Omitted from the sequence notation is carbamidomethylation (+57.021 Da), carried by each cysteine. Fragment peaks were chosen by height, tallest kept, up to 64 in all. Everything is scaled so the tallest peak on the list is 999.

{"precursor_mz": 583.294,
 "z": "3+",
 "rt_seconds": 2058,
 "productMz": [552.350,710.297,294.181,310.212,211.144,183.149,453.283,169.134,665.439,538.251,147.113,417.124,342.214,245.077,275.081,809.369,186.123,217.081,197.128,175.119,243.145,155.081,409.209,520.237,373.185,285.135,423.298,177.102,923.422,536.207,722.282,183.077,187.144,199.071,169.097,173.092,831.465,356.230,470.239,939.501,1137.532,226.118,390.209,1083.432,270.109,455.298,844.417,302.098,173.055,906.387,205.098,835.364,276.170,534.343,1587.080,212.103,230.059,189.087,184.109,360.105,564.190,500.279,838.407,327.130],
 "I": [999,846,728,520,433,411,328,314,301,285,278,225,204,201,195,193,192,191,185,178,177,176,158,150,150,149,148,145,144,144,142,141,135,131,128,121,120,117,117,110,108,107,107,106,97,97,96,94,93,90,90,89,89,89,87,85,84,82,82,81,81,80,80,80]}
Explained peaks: 147.113 (y1) | 294.181 (y2) | 409.209 (y3) | 538.251 (y4) | 710.297 (y6) | 809.369 (y7) | 923.422 (y8) | 1083.432 (y9) | 243.145 (b3) | 453.283 (b5) | 552.350 (b6) | 665.439 (b7) | 939.501 (b9) | 276.170 (y2-H2O) | 520.237 (y4-H2O) | 906.387 (y8-NH3) | 226.118 (b3-NH3) | 534.343 (b6-H2O) | 173.055 (int GD) | 183.149 (int PI-CO) | 186.123 (int GK) | 211.144 (int PI) | 217.081 (int DE-CO) | 245.077 (int DE) | 275.081 (int CN) | 302.098 (int GDE) | 310.212 (int PIV) | 360.105 (int DED) | 417.124 (int GDED) | 423.298 (int PIVI)
Best candidate: GGKPIVICNVGDEDFK
Confidence: near certain
Monoisotopic mass: 1746.8611 Da
Explained intensity: 65%
Cleavages seen: 11 of 15
From protein: glutamine--fructose-6-phosphate transaminase (isomerizing) (MMYC01_206303, A0A175VXW8)
Position in protein: 634-649
Neutral mass: 1746.860 Da
Stretches of unproven order: G1-K3, P4-I5, G11-D12

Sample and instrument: Sample origin: Madurella mycetomatis. Conditions of this sample: strain: MM55; material: mycelia; treatment: iron limitation; time: 7 days; medium: iron-deplete yeast nitrogen base with glucose and glutamine, pH 6.5; extract: SDS lysate, FASP tryptic digest. Digestion was done with trypsin. The measurements used Q Exactive as the mass spectrometer and HCD for fragmentation.